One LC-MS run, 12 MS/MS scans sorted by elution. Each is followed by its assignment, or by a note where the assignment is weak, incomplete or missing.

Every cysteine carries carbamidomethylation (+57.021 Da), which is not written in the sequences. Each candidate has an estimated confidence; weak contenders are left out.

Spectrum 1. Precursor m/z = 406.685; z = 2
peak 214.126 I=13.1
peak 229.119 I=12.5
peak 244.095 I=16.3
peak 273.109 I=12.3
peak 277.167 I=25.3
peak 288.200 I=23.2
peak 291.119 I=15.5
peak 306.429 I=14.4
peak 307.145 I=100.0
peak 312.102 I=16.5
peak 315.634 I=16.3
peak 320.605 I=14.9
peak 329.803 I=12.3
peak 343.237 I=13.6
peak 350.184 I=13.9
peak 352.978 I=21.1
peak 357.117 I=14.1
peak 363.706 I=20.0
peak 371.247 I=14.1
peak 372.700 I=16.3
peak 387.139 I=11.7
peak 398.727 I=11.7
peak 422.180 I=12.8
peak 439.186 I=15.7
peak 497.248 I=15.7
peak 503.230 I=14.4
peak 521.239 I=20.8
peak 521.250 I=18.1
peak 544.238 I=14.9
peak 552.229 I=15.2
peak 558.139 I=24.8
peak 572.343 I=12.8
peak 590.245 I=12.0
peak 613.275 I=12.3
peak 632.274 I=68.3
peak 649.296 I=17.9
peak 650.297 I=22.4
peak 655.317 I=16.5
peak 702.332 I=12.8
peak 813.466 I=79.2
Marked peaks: no assignments
Suggested sequence: no peptide assigned

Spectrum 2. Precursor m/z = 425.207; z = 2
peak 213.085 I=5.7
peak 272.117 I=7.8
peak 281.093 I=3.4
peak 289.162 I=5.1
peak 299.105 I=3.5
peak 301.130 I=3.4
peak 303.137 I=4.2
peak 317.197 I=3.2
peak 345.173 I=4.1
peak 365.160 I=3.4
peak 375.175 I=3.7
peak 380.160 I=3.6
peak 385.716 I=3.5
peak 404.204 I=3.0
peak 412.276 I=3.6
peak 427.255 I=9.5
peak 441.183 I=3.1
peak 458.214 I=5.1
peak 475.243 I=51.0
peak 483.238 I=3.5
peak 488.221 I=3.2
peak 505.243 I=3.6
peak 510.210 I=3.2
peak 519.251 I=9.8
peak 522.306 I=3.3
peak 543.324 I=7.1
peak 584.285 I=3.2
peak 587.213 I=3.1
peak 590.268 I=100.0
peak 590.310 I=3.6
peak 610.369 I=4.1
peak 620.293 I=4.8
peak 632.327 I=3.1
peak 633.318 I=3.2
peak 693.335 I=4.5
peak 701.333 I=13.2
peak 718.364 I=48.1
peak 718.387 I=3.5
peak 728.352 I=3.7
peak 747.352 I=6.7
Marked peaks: no assignments
Suggested sequence: no peptide assigned

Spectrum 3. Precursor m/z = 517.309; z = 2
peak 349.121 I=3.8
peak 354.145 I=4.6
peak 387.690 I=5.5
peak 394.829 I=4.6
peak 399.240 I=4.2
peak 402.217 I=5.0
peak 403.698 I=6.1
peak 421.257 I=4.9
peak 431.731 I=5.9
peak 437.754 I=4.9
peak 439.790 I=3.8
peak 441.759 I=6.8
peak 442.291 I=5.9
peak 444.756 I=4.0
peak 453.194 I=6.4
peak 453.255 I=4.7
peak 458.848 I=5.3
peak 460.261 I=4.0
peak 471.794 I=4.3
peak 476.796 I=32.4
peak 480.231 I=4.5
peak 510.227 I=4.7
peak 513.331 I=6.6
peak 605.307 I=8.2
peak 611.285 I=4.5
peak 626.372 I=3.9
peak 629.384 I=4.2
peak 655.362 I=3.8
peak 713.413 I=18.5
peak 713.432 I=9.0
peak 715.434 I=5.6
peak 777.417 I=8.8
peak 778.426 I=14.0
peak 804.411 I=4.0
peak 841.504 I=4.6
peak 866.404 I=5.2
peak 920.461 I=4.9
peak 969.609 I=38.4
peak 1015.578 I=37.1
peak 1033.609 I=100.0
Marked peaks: y7 = 777.417, y8++ +K = 453.255, precursor = 1033.609
Suggested sequence: KKAEM(ox)LGIK 55%

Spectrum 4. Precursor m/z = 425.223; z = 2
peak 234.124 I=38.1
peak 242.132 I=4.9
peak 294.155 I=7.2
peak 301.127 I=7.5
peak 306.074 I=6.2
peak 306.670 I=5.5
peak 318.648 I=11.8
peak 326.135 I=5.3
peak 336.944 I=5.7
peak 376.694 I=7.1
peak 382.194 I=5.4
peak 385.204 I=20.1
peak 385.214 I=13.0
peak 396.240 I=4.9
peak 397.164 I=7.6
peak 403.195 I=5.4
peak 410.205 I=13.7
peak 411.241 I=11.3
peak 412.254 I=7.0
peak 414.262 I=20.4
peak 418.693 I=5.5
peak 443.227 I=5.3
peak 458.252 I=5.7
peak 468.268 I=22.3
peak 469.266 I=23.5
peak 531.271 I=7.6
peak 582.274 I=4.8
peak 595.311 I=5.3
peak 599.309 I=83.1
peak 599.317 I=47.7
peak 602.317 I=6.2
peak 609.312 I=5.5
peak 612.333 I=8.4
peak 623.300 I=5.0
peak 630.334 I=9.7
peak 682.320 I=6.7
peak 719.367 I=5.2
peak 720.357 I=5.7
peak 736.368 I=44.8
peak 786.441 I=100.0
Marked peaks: no assignments
Suggested sequence: unidentified

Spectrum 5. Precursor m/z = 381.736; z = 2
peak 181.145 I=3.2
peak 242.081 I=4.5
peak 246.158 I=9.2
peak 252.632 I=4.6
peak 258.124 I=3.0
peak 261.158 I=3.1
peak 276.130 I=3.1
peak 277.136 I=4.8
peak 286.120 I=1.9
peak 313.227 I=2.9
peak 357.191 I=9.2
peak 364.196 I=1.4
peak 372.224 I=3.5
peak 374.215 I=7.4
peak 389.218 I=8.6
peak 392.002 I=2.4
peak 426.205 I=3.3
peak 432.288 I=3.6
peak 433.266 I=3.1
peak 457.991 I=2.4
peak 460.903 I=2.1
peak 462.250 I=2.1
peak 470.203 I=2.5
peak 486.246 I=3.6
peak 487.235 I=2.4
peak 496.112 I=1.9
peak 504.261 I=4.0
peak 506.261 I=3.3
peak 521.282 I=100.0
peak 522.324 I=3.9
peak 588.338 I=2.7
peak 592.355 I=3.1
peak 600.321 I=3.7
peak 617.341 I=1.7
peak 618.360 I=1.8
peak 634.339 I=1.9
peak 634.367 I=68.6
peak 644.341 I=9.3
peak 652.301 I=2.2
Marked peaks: y5 = 592.355, b4 = 389.218
Suggested sequence: AVFAARK 35%

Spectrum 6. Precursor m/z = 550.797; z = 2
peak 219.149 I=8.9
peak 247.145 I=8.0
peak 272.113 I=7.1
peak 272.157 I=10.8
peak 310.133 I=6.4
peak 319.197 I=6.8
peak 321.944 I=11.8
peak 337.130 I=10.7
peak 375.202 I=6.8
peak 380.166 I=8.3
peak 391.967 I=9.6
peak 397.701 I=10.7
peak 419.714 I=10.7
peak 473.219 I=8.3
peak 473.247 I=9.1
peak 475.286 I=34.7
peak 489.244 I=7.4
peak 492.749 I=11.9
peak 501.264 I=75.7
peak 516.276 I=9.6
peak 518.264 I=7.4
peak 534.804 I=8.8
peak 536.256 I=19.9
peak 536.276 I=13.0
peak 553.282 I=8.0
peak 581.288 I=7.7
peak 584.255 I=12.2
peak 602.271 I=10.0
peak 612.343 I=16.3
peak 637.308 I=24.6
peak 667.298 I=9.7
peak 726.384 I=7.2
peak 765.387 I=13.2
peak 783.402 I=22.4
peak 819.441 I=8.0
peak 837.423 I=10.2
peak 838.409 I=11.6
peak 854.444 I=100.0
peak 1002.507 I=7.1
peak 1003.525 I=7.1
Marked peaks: no assignments
Suggested sequence: not identified

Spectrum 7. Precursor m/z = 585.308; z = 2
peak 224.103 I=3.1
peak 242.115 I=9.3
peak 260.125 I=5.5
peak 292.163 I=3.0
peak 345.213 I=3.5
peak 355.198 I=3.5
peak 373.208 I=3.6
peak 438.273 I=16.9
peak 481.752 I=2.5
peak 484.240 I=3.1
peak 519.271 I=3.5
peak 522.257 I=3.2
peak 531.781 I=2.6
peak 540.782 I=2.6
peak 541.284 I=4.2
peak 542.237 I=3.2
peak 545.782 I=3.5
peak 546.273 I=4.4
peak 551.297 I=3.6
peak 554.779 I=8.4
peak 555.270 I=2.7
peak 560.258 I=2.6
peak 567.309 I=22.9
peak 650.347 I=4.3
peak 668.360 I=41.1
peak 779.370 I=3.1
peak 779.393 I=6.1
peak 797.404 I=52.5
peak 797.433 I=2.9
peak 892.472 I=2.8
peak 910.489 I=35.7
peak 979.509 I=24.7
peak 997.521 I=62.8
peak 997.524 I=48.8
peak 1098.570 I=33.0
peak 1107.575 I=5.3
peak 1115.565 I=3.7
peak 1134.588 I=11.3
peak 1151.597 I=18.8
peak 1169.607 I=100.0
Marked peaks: no assignments
Suggested sequence: unidentified

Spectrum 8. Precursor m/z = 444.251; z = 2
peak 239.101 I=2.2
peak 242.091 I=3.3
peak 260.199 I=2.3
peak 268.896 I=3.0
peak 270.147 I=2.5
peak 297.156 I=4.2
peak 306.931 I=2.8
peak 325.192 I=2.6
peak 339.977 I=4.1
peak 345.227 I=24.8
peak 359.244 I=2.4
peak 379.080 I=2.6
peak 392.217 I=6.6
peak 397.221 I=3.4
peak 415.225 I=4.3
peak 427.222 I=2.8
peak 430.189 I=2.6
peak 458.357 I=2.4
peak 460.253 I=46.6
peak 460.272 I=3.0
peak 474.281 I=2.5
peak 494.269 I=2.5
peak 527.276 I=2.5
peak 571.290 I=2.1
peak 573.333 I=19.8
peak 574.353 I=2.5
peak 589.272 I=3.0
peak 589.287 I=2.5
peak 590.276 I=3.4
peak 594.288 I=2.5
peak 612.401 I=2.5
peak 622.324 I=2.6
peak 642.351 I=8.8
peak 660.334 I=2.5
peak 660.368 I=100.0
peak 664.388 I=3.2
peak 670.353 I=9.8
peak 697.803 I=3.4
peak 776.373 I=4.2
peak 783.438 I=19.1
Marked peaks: no assignments
Suggested sequence: no peptide assigned

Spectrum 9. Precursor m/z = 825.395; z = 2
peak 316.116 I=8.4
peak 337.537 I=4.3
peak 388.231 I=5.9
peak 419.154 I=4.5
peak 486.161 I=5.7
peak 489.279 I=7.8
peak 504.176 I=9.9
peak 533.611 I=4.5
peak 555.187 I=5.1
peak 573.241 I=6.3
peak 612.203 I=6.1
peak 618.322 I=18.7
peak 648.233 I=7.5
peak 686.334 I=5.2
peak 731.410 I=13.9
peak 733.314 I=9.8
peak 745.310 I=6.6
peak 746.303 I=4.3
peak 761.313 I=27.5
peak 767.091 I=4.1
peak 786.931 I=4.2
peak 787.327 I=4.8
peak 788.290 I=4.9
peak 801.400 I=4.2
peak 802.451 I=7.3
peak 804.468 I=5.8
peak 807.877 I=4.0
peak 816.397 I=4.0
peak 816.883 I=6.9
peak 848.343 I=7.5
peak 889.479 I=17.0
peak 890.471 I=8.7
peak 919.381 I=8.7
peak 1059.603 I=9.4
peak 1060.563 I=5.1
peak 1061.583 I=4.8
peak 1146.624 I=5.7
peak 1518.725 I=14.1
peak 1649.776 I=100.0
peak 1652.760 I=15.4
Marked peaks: no assignments
Suggested sequence: unassigned

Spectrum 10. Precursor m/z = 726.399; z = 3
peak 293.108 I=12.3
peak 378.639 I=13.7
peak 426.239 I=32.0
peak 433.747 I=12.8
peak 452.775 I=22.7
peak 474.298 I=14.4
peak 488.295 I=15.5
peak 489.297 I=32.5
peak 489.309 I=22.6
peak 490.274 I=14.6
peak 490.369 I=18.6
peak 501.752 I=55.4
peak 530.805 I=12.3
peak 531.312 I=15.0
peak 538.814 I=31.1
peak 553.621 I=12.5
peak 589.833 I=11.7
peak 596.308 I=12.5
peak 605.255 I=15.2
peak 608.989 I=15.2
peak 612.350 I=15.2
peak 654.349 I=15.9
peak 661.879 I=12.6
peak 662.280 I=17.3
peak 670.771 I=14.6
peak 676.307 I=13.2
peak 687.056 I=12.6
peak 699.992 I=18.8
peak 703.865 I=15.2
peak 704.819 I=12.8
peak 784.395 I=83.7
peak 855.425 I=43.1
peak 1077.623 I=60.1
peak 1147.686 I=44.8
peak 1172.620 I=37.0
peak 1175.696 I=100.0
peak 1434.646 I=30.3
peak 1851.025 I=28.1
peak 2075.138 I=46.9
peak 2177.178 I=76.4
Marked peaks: no assignments
Suggested sequence: not identified

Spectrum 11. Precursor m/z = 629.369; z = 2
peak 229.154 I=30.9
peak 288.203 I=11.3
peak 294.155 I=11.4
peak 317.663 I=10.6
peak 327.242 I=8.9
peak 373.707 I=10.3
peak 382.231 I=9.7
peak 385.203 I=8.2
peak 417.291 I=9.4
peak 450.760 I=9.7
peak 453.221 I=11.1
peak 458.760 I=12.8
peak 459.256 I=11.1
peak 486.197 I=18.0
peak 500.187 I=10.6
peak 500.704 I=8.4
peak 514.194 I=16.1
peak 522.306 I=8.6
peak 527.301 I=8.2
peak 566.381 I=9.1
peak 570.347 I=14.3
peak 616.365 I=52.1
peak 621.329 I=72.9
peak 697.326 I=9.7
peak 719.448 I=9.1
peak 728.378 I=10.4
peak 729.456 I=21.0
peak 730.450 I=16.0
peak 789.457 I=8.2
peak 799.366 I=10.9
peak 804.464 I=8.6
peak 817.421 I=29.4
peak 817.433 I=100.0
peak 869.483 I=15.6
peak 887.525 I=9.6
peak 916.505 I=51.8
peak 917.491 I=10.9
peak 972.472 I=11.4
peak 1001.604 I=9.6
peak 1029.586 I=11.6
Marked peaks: y2 +PL = 229.154, b7++ = 373.707, b8 +A = 817.433, b9 +V = 916.505, b9++ = 458.760, b10 +L = 1029.586, b7-H2O = 728.378
Suggested sequence: HVTHGTLAVLPL 55%

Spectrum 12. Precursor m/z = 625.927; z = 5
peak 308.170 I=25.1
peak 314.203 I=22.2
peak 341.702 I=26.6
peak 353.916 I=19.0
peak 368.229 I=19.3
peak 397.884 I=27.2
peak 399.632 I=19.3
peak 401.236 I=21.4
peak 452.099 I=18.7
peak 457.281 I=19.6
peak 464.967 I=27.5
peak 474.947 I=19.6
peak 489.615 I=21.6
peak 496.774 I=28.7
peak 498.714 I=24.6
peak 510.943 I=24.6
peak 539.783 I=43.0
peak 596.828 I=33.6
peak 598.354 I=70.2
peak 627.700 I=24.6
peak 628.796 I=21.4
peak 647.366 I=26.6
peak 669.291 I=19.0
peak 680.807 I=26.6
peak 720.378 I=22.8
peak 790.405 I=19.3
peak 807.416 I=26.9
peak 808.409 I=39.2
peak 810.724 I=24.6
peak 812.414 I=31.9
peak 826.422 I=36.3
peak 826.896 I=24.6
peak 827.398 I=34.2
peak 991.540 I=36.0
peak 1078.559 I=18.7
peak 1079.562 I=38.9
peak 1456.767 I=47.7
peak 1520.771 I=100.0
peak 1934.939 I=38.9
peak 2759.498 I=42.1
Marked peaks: no assignments
Suggested sequence: none found

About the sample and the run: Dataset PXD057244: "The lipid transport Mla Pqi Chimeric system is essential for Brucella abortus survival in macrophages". organism=Brucella abortus. The study characterises Mpc, a lipid transport complex with homology to the Mla and Pqi systems, in Brucella abortus, looking at its roles in envelope stress tolerance, macrophage survival and outer membrane vesicle lipid composition. This proteomics dataset is a Strep-tag pull-down of MpcA from a strain carrying chromosomal MpcA-StrepTag, used to identify its interaction partners. Recorded for this sample: material: cell lysate; extract: Strep-tag affinity pull-down of MpcA (MagStrep XT beads). The protein sample was treated with trypsin for digestion. Spectra were acquired on timsTOF Pro.